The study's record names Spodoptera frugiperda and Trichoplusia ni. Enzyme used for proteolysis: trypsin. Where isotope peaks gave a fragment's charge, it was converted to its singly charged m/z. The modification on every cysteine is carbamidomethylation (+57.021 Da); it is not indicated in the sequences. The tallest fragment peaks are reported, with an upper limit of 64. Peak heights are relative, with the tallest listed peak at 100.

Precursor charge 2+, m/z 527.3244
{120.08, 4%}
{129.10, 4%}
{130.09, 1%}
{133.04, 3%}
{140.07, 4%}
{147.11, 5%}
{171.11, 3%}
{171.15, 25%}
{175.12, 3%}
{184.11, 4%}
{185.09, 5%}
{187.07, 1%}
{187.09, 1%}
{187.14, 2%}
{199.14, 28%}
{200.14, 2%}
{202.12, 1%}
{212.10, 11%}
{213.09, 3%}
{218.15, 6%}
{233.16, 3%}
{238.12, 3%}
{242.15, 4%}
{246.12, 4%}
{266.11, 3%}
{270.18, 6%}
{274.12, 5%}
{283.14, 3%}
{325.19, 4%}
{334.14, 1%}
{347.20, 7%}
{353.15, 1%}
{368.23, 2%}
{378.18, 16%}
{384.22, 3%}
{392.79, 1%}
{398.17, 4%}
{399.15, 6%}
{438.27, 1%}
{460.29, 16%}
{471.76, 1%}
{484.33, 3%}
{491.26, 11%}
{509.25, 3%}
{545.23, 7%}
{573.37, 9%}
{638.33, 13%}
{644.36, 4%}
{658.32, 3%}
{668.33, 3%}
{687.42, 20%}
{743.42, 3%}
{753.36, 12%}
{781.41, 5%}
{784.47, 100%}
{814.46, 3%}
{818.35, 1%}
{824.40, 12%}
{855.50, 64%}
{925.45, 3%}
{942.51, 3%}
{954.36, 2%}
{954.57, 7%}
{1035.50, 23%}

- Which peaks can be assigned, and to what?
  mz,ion
175.12,y1
347.20,y3
460.29,y4
573.37,y5
687.42,y6
784.47,y7
855.50,y8
954.57,y9
199.14,b2
270.18,b3
384.22,y7-NH3++
171.15,a2
171.11,int VA
184.11,int PN-CO
212.10,int PN
283.14,int APN
325.19,int PNI
438.27,int PNII

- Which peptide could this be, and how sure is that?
  1) VVAPNIITAR | secure, 99%

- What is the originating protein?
  Transmembrane protein 188 (LOC113501571, A0A7E5WD31, Trichoplusia ni), residues 100 to 109.

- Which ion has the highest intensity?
  m/z 784.47 = y7; the last 7 residues (PNIITAR), charge 1+.

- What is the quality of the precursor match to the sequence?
  Computed m/z 527.3244, giving 0.0 ppm error.

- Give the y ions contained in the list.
  y1, y3, y4, y5, y6, y7, y8 and y9.